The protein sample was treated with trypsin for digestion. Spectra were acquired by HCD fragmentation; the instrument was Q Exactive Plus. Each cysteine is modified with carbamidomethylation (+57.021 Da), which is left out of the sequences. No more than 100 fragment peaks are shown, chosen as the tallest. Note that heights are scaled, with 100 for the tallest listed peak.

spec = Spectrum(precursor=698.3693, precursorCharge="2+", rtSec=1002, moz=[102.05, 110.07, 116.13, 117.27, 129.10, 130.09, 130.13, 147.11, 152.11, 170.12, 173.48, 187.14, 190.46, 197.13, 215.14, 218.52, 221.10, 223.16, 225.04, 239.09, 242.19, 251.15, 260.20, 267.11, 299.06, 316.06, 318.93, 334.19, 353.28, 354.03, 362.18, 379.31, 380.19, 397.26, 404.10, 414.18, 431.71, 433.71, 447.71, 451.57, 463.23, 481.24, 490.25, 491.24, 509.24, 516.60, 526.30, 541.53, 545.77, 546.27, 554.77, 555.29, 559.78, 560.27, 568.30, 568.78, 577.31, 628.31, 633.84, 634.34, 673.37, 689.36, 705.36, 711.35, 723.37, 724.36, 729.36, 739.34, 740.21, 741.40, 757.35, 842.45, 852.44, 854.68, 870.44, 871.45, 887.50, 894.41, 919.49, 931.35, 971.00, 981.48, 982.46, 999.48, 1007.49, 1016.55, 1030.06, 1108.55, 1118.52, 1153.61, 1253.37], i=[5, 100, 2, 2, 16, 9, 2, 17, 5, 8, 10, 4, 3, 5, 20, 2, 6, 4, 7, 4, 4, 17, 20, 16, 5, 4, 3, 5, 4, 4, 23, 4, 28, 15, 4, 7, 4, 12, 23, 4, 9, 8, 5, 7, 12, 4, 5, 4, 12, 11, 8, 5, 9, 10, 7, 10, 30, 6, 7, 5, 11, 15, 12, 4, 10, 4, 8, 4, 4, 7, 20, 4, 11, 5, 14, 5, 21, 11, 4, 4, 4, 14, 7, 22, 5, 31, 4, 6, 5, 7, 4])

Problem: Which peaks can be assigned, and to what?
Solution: y1 +K 147.11 | y2 +L 260.20 | y3 +H 397.26 | y4 +E 526.30 | y5 +F 673.37 | y6 +K[hydroxyisobutyryl] 887.50 | y7 +E 1016.55 | y8 +H 1153.61 | y8^2 577.31 | y9^2 +L 633.84 | b3 +ELH 380.19 | b4 +E 509.24 | b5 +K[hydroxyisobutyryl] 723.37 | b6 +F 870.44 | b7 +E 999.48 | b8^2 +H 568.78 | y1-18 129.10 | y1-17 130.09 | y2-18 242.19 | y8-18^2 568.30 | b5-18 705.36 | b6-18 852.44 | b7-18 981.48 | b7-17 982.46 | b7-18^2 491.24 | b8-18 1118.52 | b8-18^2 559.78 | a1 102.05 | a2 215.14 | a4 481.24 | a6 842.45 | parent-18^2 689.36 | LH-28 internal 223.16 | LH internal 251.15 | HE internal 267.11 | FEH internal 414.18 | HEK[hydroxyisobutyryl]F internal 628.31 | imm H 110.07

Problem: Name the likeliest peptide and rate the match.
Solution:
1. ELHEK[hydroxyisobutyryl]FEHLK, 90%

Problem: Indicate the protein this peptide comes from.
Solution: Septin-8 (Septin8, Q8CHH9), residues 365 to 374.

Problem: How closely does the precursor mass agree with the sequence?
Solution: The mass error is +3.3 ppm, as the calculated m/z is 698.3670.

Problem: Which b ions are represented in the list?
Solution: b3, b4, b5, b6, b7 and b8.

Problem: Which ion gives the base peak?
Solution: It is imm H at m/z 110.07: the immonium ion of histidine.